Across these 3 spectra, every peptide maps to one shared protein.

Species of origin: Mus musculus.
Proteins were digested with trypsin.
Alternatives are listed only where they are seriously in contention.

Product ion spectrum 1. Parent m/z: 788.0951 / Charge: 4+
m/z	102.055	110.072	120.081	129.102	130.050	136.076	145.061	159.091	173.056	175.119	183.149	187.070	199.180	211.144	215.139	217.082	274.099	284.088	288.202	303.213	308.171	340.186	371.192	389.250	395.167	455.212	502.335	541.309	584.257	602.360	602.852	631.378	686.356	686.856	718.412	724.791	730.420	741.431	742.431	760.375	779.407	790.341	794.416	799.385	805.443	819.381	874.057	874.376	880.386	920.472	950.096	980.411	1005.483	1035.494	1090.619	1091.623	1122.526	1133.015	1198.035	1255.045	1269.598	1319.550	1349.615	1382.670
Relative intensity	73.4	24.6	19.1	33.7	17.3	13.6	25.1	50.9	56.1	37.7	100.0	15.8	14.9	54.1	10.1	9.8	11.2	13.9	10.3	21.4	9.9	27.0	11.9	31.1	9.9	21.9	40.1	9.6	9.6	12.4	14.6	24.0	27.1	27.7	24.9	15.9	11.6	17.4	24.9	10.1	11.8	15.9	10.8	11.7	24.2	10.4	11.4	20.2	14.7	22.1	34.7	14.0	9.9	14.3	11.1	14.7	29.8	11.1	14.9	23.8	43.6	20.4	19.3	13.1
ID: DGEPIEN[Deamidated]EEEDDEKHIFSDDSSELTIR
Estimated confidence: 0.90
Peak labels:
175.119,y_1
288.202,y_2
389.250,y_3
502.335,y_4
631.378,y_5
718.412,y_6
805.443,y_7
920.472,y_8
1035.494,y_9
1122.526,y_10
1269.598,y_11
1382.670,y_12
760.375,y_13^2
1133.015,y_19^2
1255.045,y_21^2
950.096,y_24^3
173.056,b_2
284.088,b_3-H2O
145.061,a_2
340.186,EPI internal
455.212,PIEN[Deamidated] internal
584.257,PIEN[Deamidated]E internal
102.055,imm E
110.072,imm H
120.081,imm F

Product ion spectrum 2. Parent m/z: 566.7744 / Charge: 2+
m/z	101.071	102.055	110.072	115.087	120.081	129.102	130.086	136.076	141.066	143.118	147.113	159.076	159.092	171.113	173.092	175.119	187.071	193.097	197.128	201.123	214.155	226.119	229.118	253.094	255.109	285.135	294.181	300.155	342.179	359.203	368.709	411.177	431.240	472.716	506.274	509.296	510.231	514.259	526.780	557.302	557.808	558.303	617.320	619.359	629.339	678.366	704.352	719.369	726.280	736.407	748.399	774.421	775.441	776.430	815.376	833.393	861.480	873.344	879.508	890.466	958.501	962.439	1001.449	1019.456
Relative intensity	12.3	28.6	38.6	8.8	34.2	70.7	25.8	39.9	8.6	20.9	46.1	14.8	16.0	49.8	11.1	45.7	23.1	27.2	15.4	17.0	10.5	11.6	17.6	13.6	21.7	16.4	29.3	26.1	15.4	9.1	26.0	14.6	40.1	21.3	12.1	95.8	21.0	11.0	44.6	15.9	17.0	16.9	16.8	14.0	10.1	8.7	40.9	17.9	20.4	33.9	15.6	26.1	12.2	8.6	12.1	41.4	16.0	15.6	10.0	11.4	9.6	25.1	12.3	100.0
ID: LGEESWHFK
Estimated confidence: 0.99
Peak labels:
147.113,y_1
294.181,y_2
431.240,y_3
617.320,y_4
704.352,y_5
833.393,y_6
962.439,y_7
1019.456,y_8
510.231,y_8^2
171.113,b_2
300.155,b_3
129.102,y_1-H2O
130.086,y_1-NH3
815.376,y_6-H2O
472.716,y_7-H2O^2
1001.449,y_8-H2O
143.118,a_2
159.076,GE-CO internal
187.071,GE internal
285.135,HF internal
411.177,SWH internal
102.055,imm E
110.072,imm H
120.081,imm F
159.092,imm W

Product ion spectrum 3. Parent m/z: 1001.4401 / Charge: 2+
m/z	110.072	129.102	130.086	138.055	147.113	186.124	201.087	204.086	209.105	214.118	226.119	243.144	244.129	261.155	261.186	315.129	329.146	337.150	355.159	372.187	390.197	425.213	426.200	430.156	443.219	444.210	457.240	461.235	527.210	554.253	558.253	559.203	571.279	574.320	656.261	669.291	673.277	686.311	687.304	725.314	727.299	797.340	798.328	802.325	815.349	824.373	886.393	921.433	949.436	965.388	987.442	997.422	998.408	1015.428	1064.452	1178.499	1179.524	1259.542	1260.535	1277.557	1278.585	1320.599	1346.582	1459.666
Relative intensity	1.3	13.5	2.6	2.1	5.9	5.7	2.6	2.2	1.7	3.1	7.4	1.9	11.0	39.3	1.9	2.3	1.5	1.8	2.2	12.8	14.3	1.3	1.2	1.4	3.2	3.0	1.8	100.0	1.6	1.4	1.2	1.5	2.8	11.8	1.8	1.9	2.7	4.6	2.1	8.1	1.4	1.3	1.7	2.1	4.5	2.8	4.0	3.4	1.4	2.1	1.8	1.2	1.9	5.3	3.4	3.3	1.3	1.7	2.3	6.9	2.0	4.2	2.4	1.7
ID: NVDKNDEAEYVC[Trioxidation]IAENK
Estimated confidence: 0.90
Peak labels:
147.113,y_1
261.155,y_2
390.197,y_3
461.235,y_4
574.320,y_5
725.314,y_6
824.373,y_7
987.442,y_8
214.118,b_2
329.146,b_3
457.240,b_4
571.279,b_5
686.311,b_6
815.349,b_7
886.393,b_8
1015.428,b_9
1178.499,b_10
1277.557,b_11
129.102,y_1-H2O
130.086,y_1-NH3
243.144,y_2-H2O
244.129,y_2-NH3
372.187,y_3-H2O
443.219,y_4-H2O
444.210,y_4-NH3
554.253,b_5-NH3
669.291,b_6-NH3
797.340,b_7-H2O
798.328,b_7-NH3
997.422,b_9-H2O
998.408,b_9-NH3
1259.542,b_11-H2O
1260.535,b_11-NH3
186.124,a_2
201.087,EA internal
315.129,AEN internal
430.156,NDEA internal

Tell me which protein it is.
Neural cell adhesion molecule 1 (Ncam1, P13595).

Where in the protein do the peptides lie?
DGEPIENEEEDDEKHIFSDDSSELTIR (250-276), NVDKNDEAEYVCIAENK (277-293), LGEESWHFK (541-549).

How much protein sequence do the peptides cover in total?
That is 53 of 1115 residues, so 5%.